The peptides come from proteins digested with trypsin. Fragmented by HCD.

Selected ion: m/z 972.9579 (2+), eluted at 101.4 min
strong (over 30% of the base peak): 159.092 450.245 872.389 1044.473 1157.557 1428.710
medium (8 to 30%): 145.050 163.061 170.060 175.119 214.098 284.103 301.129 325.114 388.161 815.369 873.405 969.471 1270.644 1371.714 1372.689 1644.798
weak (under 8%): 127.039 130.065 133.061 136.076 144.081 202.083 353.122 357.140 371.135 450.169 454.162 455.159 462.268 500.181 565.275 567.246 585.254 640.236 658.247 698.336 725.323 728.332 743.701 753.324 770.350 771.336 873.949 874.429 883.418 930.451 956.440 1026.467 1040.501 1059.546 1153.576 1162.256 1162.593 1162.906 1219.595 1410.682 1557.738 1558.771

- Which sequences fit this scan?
  WNSEGTLLATGSYDGFAR
Estimated confidence: firm

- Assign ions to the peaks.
  1044.47 y10, 1157.56 y11, 450.25 y4, 159.09 Imm-W, 872.39 y8, 1428.71 y14, 1270.64 y12, 284.10 b2-NH3, 1644.80 y16, 175.12 y1, 301.13 b2, 815.37 y7, 388.16 b3, 770.35 b7-H2O, 371.14 b3-NH3, 1026.47 y10-H2O, 771.34 b7-NH3, 565.28 y5, 500.18 b4-NH3, 728.33 y6, 136.08 Imm-Y, 202.08 NS internal, 658.25 b6-NH3

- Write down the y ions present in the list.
  y1, y4, y5, y6, y7, y8, y10, y11, y12, y14 and y16.